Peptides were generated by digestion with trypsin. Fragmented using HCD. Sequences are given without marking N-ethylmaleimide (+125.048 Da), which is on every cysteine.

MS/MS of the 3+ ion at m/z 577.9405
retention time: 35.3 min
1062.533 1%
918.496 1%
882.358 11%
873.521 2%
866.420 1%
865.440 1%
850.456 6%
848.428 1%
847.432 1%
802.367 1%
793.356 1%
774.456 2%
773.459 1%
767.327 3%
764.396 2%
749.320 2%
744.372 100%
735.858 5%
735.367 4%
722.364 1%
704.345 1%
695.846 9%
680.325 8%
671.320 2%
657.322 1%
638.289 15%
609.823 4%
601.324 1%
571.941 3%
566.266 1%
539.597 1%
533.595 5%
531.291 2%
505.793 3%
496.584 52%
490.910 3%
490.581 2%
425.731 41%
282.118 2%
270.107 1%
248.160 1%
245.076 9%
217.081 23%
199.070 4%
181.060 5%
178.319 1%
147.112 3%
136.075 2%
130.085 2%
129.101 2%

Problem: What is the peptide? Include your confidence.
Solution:
1) DEPGDRPDYRPWTK 99%

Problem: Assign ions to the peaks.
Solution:
147.112  y1
248.160  y2
531.291  y4
850.456  y6
425.731  y6(2+)
1062.533  y8
609.823  y9(2+)
695.846  y11(2+)
744.372  y12(2+)
496.584  y12(3+)
539.597  y13(3+)
245.076  b2
767.327  b7
882.358  b8
793.356  b13(2+)
129.101  y1-H2O
130.085  y1-NH3
735.367  y12-H2O(2+)
735.858  y12-NH3(2+)
749.320  b7-H2O
217.081  a2
571.941  precursor-H2O(3+)
270.107  int. PGD
638.289  int. PGDRPD
136.075  imm. Y